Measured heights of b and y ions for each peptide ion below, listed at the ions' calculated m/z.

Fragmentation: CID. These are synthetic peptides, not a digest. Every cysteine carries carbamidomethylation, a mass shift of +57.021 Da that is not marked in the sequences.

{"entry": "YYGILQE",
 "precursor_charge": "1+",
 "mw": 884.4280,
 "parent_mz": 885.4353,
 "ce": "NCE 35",
 "mz": [276.119, 327.134, 384.155, 389.203, 497.239, 502.287, 559.309, 610.324, 722.372, 738.382],
 "RelativeIntensity": [5, 10, 18, 38, 49, 8, 18, 83, 3, 100],
 "assignment": ["y(2)", "b(2)", "b(3)", "y(3)", "b(4)", "y(4)", "y(5)", "b(5)", "y(6)", "b(6)"]}

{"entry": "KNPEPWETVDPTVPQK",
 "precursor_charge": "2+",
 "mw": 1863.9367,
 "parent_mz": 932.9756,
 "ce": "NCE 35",
 "mz": [372.224, 469.241, 471.293, 541.269, 669.393, 698.859, 752.373, 763.380, 784.420, 811.907, 859.923, 868.928, 881.415, 883.488, 982.463, 984.536, 1081.531, 1113.579, 1196.558, 1299.658, 1394.659, 1396.711, 1493.727, 1525.753, 1622.806, 1736.849],
 "RelativeIntensity": [49, 6, 3, 2, 85, 7, 2, 1, 8, 15, 4, 24, 6, 4, 2, 9, 7, 4, 100, 3, 2, 40, 74, 2, 23, 1],
 "assignment": ["y(3)", "b(4)", "y(4)", "b(9)(2+)", "y(6)", "y(12)(2+)", "b(6)", "y(13)(2+)", "y(7)", "y(14)(2+)", "b(15)(2+)", "y(15)(2+)", "b(7)", "y(8)", "b(8)", "y(9)", "b(9)", "y(10)", "b(10)", "y(11)", "b(12)", "y(12)", "b(13)", "y(13)", "y(14)", "y(15)"]}

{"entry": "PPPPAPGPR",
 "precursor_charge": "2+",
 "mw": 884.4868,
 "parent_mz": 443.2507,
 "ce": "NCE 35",
 "mz": [195.113, 297.672, 346.198, 394.724, 426.246, 497.283, 594.336, 691.389, 788.441],
 "RelativeIntensity": [6, 5, 100, 65, 3, 1, 10, 33, 3],
 "assignment": ["b(2)", "y(6)(2+)", "y(7)(2+)", "y(8)(2+)", "y(4)", "y(5)", "y(6)", "y(7)", "y(8)"]}

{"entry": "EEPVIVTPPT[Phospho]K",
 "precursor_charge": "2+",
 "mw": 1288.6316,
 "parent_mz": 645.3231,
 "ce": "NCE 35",
 "mz": [259.092, 328.127, 356.145, 455.214, 467.754, 516.280, 522.232, 568.298, 580.802, 623.280, 667.366, 722.348, 768.414, 835.432, 934.501, 1031.554],
 "RelativeIntensity": [2, 2, 3, 3, 1, 100, 9, 7, 3, 64, 7, 31, 1, 18, 2, 6],
 "assignment": ["b(2)", "y(2)", "b(3)", "b(4)", "y(8)(2+)", "y(9)(2+)", "y(4)", "b(5)", "y(10)(2+)", "y(5)", "b(6)", "y(6)", "b(7)", "y(7)", "y(8)", "y(9)"]}